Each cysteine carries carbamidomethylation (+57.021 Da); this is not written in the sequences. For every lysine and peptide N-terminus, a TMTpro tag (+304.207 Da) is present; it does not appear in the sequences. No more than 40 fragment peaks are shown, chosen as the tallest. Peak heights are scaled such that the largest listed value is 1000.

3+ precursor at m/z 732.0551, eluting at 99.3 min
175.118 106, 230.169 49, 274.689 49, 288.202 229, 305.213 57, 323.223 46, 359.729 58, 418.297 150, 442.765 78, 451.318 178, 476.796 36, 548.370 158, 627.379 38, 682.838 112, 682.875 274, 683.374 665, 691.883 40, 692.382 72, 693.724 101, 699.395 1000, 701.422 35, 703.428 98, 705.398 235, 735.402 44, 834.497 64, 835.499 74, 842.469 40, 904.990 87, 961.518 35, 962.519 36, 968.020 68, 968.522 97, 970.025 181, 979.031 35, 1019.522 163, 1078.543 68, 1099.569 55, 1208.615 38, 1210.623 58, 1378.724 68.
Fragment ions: {"y1 +R": 175.118, "y2 +L": 288.202, "y5 +PLE": 627.379, "y7 +QS": 842.469, "y9 +QE": 1099.569, "b1 +L": 418.297, "b4++ +GSR": 359.729, "y12-H3PO4": 1378.724, "b4-NH3": 701.422, "b6-H3PO4++": 442.765, "b10-H3PO4++": 691.883, "b11-H3PO4++": 735.402, "b14-H3PO4++": 904.990, "parent-H3PO4+++": 699.395, "cleaved tag": 305.213}
First choice: LGSRPS(ph)IQEQSPLELR
Estimated probability: 85%
Next best: LGSRPS(ph)LQEQSPLELR (confidence 10%)
Modifications: phosphorylation on S6; Molecular formula: C85[13C]7H158N25[15N]2O32P; Precursor mass error: -2.0 ppm; Cleavages seen: 7 of 15; Precursor neutral mass: 2193.143 Da; Order taken from the database: G2-R4, P5-I7, Q8-E9, Q10-S11, P12-E14

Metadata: Conditions of this sample: fraction: 1. enzyme=trypsin. The method of fragmentation was HCD.